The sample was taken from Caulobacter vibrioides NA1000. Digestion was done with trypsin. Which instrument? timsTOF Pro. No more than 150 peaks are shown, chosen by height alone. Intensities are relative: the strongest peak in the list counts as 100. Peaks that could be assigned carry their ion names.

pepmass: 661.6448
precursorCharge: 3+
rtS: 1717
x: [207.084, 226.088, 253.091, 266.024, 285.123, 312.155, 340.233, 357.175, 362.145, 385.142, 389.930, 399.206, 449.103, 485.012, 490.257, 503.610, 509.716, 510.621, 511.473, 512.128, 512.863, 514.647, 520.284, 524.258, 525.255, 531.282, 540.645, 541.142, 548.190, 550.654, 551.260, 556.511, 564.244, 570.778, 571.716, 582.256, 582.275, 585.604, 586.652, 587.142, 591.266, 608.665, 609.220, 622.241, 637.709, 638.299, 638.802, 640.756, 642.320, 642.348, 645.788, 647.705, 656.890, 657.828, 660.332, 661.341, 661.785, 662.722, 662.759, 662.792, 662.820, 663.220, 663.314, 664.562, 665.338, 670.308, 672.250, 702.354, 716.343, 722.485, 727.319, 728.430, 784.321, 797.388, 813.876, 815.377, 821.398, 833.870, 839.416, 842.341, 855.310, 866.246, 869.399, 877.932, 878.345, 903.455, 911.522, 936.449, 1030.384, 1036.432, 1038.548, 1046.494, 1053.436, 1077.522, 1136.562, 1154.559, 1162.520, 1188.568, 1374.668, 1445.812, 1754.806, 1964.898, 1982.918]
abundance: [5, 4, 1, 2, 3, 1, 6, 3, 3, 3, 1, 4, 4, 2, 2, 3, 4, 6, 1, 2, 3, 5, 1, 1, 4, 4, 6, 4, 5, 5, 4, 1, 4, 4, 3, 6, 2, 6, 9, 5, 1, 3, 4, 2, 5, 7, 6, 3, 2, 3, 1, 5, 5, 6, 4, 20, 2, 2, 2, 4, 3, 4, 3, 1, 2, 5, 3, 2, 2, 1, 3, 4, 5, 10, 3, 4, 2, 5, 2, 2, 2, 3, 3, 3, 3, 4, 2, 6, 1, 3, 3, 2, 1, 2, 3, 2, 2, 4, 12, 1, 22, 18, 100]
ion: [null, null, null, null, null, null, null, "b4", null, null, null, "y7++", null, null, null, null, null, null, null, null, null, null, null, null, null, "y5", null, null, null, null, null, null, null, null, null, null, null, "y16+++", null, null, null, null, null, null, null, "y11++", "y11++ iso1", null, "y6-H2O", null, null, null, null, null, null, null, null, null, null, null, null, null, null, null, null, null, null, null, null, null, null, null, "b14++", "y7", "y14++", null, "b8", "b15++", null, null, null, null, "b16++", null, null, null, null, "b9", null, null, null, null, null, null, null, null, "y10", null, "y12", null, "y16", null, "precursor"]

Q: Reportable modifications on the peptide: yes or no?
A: No, there is none to report.

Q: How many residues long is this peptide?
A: It contains 18 residues.

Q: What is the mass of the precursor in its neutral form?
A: 1981.913 Da, calculated as (m/z − 1.00728) × 3.

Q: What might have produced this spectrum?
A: DLGADHVIDYSHEDVAAR 0.99